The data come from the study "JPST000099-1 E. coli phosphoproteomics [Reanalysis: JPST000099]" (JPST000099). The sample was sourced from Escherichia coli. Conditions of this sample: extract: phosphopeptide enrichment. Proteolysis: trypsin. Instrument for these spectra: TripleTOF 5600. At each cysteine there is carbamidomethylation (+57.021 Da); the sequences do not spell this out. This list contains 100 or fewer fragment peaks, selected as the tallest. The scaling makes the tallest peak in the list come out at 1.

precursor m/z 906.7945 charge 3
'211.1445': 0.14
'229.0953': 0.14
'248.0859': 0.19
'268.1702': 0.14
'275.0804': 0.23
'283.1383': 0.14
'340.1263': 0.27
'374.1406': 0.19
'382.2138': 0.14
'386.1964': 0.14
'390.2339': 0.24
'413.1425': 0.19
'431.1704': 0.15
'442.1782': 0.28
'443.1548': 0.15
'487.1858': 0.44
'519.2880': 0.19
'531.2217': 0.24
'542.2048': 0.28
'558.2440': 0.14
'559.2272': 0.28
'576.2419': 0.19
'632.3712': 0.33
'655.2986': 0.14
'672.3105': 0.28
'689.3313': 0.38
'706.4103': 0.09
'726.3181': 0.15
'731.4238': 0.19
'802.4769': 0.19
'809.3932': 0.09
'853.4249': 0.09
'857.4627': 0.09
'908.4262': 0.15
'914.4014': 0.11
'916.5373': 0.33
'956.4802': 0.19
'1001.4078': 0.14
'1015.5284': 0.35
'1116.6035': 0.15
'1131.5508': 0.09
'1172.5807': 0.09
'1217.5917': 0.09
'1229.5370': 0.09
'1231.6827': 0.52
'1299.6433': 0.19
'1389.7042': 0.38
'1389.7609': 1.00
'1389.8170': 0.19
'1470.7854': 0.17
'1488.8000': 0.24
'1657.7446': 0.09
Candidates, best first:
#1 ENNFALPAVNCVGTDSINAVLETAAK, 90%
Modifications: only the fixed ones
Calculated mass: 2717.3330 Da
Precursor mass error: +10.5 ppm
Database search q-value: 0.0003
Protein match: Fructose-bisphosphate aldolase class 2 (fbaA, P0AB72)
Protein's organism: Escherichia coli
Neutral mass: 2717.362 Da
Assigned peaks: 340.1263 (b3-H2O), 390.2339 (y4), 431.1704 (internal NCVG), 487.1858 (b4-H2O), 576.2419 (b5), 632.3712 (y6), 672.3105 (b6-NH3), 689.3313 (b6), 731.4238 (y7), 802.4769 (y8), 956.4802 (b9), 1015.5284 (y20(2+)), 1172.5807 (y23-NH3(2+)), 1389.7042 (y14), 1470.7854 (y15-H2O), 1488.8000 (y15)